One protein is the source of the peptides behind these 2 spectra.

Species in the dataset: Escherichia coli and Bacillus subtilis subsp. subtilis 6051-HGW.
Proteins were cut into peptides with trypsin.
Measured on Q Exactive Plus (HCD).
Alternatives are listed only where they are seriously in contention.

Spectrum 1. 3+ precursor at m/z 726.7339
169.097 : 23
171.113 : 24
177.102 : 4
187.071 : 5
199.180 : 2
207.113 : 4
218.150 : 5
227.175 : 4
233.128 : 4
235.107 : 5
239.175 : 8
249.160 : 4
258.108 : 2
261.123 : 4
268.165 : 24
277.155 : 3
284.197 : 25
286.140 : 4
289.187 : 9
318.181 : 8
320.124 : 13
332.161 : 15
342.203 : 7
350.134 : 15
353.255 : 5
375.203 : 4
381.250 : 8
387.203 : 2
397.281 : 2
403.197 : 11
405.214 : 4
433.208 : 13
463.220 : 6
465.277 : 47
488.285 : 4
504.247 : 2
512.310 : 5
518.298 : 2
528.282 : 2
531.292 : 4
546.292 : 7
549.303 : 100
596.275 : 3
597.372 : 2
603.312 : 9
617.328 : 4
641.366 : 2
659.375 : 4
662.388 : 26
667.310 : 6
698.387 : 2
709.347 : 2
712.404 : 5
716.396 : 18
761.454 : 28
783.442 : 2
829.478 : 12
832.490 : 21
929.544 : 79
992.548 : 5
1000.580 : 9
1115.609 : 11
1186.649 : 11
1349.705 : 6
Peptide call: AVILN(+0.98)GFLYADAPAVIPYAAK
Posterior probability: 98%
Assignments: 169.097: int AP | 171.113: b2 | 187.071: int AD | 199.180: int IL-CO | 207.113: int YA-CO | 218.150: y2 | 227.175: int IL | 233.128: int PY-CO | 235.107: int YA | 249.160: int LY-CO | 258.108: int ADA | 261.123: int PY | 268.165: int PAV | 277.155: int LY | 284.197: b3 | 286.140: int LN(+0.98)G | 289.187: y3 | 318.181: int GFL | 320.124: int N(+0.98)GF | 332.161: int PYA | 342.203: int ILN(+0.98) | 350.134: int YAD | 381.250: int PAVI | 397.281: b4 | 403.197: int PYAA | 433.208: int LN(+0.98)GF | 463.220: int LYAD | 465.277: y9^2+ | 512.310: b5 | 549.303: y5 | 641.366: int PAVIPY | 662.388: y6 | 698.387: b7-H2O | 716.396: b7 | 761.454: y7 | 829.478: b8 | 832.490: y8 | 929.544: y9 | 992.548: b9 | 1000.580: y10 | 1115.609: y11 | 1186.649: y12 | 1349.705: y13

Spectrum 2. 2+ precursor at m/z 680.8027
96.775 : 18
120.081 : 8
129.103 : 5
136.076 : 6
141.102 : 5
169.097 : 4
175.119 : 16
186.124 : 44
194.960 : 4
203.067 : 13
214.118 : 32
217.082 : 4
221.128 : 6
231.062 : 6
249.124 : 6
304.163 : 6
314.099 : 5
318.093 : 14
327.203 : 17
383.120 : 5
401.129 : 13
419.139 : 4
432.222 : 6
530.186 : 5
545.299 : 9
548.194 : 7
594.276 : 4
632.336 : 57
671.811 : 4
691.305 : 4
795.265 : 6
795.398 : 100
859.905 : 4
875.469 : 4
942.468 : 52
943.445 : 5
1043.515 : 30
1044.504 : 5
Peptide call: SN(+0.98)DTFYSLQER
Posterior probability: 98%
Assignments: 120.081: imm(F) | 136.076: imm(Y) | 175.119: y1 | 203.067: b2 | 217.082: int DT | 221.128: int TF-CO | 231.062: int N(+0.98)D | 249.124: int TF | 304.163: y2 | 318.093: b3 | 401.129: b4-H2O | 419.139: b4 | 432.222: y3 | 545.299: y4 | 548.194: b5-H2O | 632.336: y5 | 795.398: y6 | 942.468: y7 | 1043.515: y8

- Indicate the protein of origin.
  N-acetylmuramoyl-L-alanine amidase LytC (lytC, Q02114, Bacillus subtilis).

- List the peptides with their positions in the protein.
  AVILNGFLYADAPAVIPYAAK (152-172), SNDTFYSLQER (369-379).

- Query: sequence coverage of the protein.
  32 of 496 amino acid residues (6%).